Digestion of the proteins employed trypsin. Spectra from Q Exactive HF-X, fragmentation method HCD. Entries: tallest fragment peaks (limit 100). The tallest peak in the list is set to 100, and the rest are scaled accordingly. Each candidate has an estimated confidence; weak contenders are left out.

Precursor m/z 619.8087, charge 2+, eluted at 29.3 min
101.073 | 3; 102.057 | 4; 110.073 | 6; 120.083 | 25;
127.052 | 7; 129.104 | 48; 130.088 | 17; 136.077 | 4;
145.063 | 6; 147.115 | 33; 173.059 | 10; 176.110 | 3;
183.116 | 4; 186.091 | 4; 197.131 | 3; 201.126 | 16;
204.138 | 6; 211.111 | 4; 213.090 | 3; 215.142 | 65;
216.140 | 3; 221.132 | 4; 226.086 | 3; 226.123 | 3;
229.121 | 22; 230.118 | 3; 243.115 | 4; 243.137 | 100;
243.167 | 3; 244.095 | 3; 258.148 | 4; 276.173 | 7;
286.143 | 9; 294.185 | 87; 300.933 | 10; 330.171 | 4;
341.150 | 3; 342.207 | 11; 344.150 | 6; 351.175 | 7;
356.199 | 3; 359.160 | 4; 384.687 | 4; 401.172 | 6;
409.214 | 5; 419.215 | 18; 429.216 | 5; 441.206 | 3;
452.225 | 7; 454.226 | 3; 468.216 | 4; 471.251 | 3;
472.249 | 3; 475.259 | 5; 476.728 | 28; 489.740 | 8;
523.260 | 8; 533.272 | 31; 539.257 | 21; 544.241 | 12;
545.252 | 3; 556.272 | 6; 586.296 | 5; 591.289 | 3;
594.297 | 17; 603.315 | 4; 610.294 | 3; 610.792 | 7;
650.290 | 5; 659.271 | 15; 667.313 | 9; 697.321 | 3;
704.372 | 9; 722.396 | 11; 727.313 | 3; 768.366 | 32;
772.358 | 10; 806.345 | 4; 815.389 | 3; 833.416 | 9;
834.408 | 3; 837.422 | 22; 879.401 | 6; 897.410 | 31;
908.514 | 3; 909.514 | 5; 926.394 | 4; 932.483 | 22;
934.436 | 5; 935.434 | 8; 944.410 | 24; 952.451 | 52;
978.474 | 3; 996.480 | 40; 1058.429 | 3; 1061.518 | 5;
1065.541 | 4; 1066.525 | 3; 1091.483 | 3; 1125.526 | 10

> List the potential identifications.
IEVETQSTM(+15.99)GK
How sure: 0.99

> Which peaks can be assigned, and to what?
- 147.115: y1
- 204.138: y2
- 351.175: y3
- 452.225: y4
- 539.257: y5
- 667.313: y6
- 768.366: y7
- 384.687: y7(2+)
- 897.410: y8
- 996.480: y9
- 1125.526: y10
- 243.137: b2
- 342.207: b3
- 471.251: b4
- 129.104: y1-H2O
- 130.088: y1-NH3
- 475.259: y5-CH4SO
- 603.315: y6-CH4SO
- 650.290: y6-NH3
- 704.372: y7-CH4SO
- 833.416: y8-CH4SO
- 879.401: y8-H2O
- 932.483: y9-CH4SO
- 978.474: y9-H2O
- 489.740: y9-H2O(2+)
- 215.142: a2
- 330.171: VET internal
- 341.150: ETQ-H2O internal
- 359.160: ETQ internal
- 101.073: Q immonium
- 102.057: E immonium
Probably co-isolated: GDINDKANDFK (2+, m/z 618.81): b2 173.059, b3 286.143, y2 294.185, y3 409.214, y4 523.260, y5 594.297, y6 722.396, y7 837.422